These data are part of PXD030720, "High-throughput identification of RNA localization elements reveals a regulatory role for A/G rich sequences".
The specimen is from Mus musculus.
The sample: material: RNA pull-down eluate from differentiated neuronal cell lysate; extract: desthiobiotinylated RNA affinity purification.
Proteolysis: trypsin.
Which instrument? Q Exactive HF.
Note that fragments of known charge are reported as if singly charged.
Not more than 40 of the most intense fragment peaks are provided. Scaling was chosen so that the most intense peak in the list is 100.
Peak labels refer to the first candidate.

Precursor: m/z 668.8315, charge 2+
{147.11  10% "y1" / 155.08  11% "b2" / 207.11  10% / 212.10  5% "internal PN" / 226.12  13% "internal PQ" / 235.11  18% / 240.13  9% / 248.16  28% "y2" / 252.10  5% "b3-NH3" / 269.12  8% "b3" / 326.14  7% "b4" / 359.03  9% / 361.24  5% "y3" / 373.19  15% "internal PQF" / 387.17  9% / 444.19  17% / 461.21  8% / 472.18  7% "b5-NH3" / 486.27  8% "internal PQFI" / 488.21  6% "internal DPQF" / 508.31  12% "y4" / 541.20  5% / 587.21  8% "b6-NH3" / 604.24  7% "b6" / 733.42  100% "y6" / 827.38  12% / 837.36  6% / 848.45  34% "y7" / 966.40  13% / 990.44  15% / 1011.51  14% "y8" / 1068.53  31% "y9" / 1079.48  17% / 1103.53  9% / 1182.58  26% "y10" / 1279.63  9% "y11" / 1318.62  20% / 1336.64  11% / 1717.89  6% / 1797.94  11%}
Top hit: GPNGYDPQFITK - 99%
Molecular formula: C61H89N15O19
Theoretical neutral mass: 1335.6459 Da
Precursor error: +1.9 ppm
Explained intensity: 64%
Bonds covered: 10 of 11
From protein: Putative helicase MOV-10 (Mov10, P23249)